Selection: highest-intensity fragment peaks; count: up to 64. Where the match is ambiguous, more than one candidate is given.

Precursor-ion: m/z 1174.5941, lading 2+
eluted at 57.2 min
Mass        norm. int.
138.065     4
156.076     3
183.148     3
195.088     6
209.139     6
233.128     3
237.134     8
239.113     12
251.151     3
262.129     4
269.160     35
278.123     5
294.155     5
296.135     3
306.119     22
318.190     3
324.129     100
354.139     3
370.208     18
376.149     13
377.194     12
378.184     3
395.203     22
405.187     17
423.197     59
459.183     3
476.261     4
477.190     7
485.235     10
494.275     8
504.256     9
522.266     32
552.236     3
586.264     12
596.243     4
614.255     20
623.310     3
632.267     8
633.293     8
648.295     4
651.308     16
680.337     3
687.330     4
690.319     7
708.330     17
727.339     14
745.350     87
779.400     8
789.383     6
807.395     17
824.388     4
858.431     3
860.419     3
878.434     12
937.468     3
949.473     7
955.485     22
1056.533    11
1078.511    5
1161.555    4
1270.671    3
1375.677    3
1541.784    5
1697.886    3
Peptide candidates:
1) EGHVVEGVAAETITPIPYDTHI, almost certain, 99%
Modified residues: none
Chemical formula: C105H162N26O35
Calculated monoisotopic mass: 2347.1696 Da
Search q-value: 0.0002
Stretches of unproven order: E1-H3, T12-I13, H21-I22
Interpreted peaks: 269.16 -> y2 | 370.21 -> y3 | 485.24 -> y4 | 648.30 -> y5 | 745.35 -> y6 | 858.43 -> y7 | 955.49 -> y8 | 1056.53 -> y9 | 1270.67 -> y11 | 1541.78 -> y14 | 324.13 -> b3 | 423.20 -> b4 | 522.27 -> b5 | 651.31 -> b6 | 708.33 -> b7 | 807.40 -> b8 | 878.43 -> b9 | 949.47 -> b10 | 1078.51 -> b11 | 251.15 -> y2-H2O | 727.34 -> y6-H2O | 937.47 -> y8-H2O | 306.12 -> b3-H2O | 405.19 -> b4-H2O | 504.26 -> b5-H2O | 633.29 -> b6-H2O | 690.32 -> b7-H2O | 789.38 -> b8-H2O | 860.42 -> b9-H2O | 1161.56 -> b12-H2O | 1375.68 -> b14-H2O | 296.14 -> a3 | 395.20 -> a4 | 494.28 -> a5 | 623.31 -> a6 | 680.34 -> a7 | 779.40 -> a8 | 195.09 -> internal GH | 209.14 -> internal HV-CO | 237.13 -> internal HV | 239.11 -> internal TH | 294.16 -> internal GHV | 354.14 -> internal DTH | 376.15 -> internal PYD | 614.26 -> internal PYDTH | 687.33 -> internal PIPYDT

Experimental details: Conditions of this sample: material: conidial surface peptides (trypsin shaving); medium: potato dextrose agar. Peptides were produced with trypsin as the protease. Instrument: Q Exactive HF.